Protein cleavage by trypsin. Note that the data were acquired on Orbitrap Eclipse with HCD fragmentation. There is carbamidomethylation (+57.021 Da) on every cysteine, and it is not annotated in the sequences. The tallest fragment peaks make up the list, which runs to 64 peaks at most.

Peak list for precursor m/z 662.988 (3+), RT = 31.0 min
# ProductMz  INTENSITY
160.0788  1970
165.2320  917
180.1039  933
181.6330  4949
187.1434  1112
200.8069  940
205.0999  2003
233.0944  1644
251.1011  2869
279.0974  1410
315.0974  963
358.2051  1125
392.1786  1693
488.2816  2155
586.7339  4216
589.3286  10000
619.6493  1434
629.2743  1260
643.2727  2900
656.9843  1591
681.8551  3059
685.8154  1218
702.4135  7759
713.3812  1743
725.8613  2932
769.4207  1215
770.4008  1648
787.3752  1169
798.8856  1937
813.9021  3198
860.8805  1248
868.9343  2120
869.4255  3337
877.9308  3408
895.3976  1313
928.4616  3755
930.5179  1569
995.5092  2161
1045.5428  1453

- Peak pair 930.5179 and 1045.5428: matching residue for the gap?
  The gap equals 115.0249 and corresponds to aspartate (D), which has a residue mass of 115.0269.

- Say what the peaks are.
  488.28 = y(4); 589.33 = y(5); 702.41 = y(6); 930.52 = y(8); 1045.54 = y(9); 713.38 = y(12) 2+; 770.40 = y(13) 2+; 813.90 = y(14) 2+; 877.93 = y(15) 2+; 928.46 = y(16) 2+; 233.09 = b(2); 586.73 = b(10) 2+; 643.27 = b(11) 2+; 868.93 = y(15)-H2O 2+; 869.43 = y(15)-NH3 2+; 205.10 = a(2); 656.98 = prec-H2O 3+

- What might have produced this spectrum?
    MTQSNHDKDDILTELAR 99%